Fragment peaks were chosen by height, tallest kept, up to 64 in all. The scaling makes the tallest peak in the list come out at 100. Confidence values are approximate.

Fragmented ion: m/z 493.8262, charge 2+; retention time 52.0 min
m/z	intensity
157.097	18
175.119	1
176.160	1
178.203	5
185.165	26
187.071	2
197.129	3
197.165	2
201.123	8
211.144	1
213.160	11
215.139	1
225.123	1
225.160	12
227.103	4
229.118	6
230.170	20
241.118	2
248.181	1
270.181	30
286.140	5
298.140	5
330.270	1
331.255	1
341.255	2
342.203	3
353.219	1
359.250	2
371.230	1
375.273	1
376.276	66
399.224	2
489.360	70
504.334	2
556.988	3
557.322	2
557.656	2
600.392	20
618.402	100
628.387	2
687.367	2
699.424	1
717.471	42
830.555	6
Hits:
- GVLVELK[TMT6plex] | confident, 98%
Mods: a TMT 6/10/11-plex tag on K7
Molecular formula: C43[13C]4H84N9[15N]O12
Calculated mass: 985.6375 Da
Intensity explained: 86%
Backbone bonds with an ion: 5 of 6
Species: Mus musculus
Neutral mass: 985.638 Da
Interpreted peaks: 618.402 (y3) | 489.360 (y2) | 376.276 (y1) | 717.471 (y4) | 270.181 (b3) | 185.165 (VL-28 internal) | 230.170 (cleaved tag) | 600.392 (y3-18) | 157.097 (b2) | 213.160 (VL internal) | 201.123 (VE-28 internal) | 229.118 (VE internal) | 830.555 (y5) | 342.203 (LVE internal) | 359.250 (y1-17)

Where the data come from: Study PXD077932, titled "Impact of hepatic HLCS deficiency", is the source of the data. Derived from Mus musculus. Protease: trypsin. The instrument in this experiment was Orbitrap Fusion Lumos; ions were fragmented by HCD.